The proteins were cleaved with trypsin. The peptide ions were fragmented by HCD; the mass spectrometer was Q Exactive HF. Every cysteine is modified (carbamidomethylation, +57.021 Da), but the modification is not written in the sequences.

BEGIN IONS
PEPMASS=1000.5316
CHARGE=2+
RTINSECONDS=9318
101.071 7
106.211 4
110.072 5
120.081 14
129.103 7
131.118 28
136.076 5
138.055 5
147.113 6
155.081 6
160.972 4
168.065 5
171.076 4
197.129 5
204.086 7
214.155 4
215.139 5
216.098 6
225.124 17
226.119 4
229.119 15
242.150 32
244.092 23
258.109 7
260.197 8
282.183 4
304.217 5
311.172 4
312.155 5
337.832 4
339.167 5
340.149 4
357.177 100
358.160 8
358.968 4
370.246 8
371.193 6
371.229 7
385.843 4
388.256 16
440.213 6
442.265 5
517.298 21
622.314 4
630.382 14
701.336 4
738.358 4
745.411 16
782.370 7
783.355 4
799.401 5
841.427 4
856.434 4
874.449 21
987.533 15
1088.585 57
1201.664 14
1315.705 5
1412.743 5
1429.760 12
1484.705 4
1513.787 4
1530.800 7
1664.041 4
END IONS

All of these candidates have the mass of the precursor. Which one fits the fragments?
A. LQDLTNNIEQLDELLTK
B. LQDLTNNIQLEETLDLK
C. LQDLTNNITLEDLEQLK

Answer: C, LQDLTNNITLEDLEQLK.

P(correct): 99%
Peak annotations:
147.113,y(1)
260.197,y(2)
388.256,y(3)
517.298,y(4)
630.382,y(5)
745.411,y(6)
874.449,y(7)
987.533,y(8)
1088.585,y(9)
1201.664,y(10)
1315.705,y(11)
1429.760,y(12)
1530.800,y(13)
242.150,b(2)
357.177,b(3)
799.401,b(7)
129.103,y(1)-H2O
370.246,y(3)-H2O
371.229,y(3)-NH3
856.434,y(7)-H2O
1513.787,y(13)-NH3
225.124,b(2)-NH3
339.167,b(3)-H2O
340.149,b(3)-NH3
782.370,b(7)-NH3
214.155,a(2)
197.129,internal LT-H2O
215.139,internal LT
216.098,internal TN
229.119,internal DL
244.092,internal QD
258.109,internal EQ
358.160,internal LED
371.193,internal LEQ
442.265,internal NITL
101.071,immonium Q